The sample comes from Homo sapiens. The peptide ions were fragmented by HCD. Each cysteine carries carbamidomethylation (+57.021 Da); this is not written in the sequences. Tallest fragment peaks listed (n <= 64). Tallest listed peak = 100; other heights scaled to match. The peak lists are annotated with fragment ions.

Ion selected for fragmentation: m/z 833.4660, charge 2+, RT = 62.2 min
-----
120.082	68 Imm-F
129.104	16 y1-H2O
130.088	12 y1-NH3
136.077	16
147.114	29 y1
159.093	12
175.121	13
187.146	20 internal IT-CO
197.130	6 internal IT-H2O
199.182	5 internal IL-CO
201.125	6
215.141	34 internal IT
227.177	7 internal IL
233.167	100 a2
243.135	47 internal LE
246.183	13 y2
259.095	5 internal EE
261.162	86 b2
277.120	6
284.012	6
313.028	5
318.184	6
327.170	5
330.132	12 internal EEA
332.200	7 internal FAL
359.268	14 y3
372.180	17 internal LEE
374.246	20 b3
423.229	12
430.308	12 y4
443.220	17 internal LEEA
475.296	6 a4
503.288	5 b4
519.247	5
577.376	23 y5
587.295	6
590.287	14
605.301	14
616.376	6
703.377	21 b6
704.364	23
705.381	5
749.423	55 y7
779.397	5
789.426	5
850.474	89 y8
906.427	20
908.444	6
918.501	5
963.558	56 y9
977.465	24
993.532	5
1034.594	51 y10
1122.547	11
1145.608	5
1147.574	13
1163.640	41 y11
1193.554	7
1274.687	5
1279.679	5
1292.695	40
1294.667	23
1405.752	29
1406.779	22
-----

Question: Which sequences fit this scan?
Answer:
1. FILEEAITGDFALVK - 0.99